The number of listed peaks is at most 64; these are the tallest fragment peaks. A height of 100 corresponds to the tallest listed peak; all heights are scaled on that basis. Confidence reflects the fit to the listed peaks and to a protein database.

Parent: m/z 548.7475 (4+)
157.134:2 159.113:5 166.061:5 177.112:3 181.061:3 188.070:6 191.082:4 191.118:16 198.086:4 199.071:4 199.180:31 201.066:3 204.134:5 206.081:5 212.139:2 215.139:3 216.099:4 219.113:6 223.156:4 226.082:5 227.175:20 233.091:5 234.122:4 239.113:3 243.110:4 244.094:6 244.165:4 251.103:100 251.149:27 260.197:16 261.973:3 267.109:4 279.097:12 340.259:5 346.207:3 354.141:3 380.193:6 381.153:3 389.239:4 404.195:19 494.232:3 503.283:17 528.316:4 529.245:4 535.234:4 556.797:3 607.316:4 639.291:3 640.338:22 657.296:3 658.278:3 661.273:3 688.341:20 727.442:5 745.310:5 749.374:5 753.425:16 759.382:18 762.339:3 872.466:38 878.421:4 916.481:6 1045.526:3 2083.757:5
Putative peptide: DYLHESC(cam)QNEYLHNELK
P(correct): 99%
Also possible: none
Calculated monoisotopic mass: 2190.9640 Da
Error: -1.4 ppm
Matched intensity: 39%
Labelled peaks: y2+ at 260.197 | y3+ at 389.239 | y4+ at 503.283 | y5+ at 640.338 | y6+ at 753.425 | y7+ at 916.481 | y8+ at 1045.526 | b2+ at 279.097 | b4+ at 529.245 | b5+ at 658.278 | b6+ at 745.310 | a2+ at 251.103 | internal HES at 354.141 | internal LHE at 380.193 | internal HNE at 381.153 | internal LHNE at 494.232

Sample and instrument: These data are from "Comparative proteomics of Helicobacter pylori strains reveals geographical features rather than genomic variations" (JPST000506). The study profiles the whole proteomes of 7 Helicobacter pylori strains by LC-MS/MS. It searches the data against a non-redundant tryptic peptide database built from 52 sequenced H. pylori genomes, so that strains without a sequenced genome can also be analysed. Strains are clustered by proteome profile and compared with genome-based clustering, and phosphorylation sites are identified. Sample conditions: organism: Helicobacter pylori. The protease here was trypsin.